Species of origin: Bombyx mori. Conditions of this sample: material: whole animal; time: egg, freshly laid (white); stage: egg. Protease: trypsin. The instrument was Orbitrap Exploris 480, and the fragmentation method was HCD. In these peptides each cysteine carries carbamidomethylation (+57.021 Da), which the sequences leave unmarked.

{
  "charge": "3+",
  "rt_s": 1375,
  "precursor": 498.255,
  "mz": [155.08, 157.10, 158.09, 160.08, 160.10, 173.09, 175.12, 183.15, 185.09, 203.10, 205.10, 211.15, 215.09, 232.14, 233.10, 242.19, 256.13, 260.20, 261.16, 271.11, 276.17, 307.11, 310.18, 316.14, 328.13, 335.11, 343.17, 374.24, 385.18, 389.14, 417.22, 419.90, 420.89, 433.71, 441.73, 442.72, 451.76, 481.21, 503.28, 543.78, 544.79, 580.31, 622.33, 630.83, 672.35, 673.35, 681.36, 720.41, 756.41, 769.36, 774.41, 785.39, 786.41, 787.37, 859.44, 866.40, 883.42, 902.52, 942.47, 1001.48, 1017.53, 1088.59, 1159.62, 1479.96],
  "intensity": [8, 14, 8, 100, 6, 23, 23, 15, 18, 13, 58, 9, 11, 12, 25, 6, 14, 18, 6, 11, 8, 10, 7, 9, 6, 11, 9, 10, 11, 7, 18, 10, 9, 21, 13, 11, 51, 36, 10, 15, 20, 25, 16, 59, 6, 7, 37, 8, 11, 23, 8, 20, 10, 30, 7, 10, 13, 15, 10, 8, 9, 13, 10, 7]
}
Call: MTTAADKRDENLK
Match probability: 0.99
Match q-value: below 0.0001
Taxon: Bombyx mori
Precursor neutral mass: 1491.743 Da
Order not fixed by the main ion series: R8-D9, L12-K13
Explained peaks:
* 205.10 = a2+
* 215.09 = b2-H2O+
* 233.10 = b2+
* 242.19 = y2-H2O+
* 260.20 = y2+
* 316.14 = b3-H2O+
* 374.24 = y3+
* 420.89 = y11+++
* 451.76 = y7++
* 503.28 = y4+
* 544.79 = y9++
* 580.31 = y10++
* 622.33 = y11-NH3++
* 630.83 = y11++
* 672.35 = y12-H2O++
* 681.36 = y12++
* 756.41 = y6-H2O+
* 774.41 = y6+
* 902.52 = y7+
* 1017.53 = y8+
* 1088.59 = y9+
* 1159.62 = y10+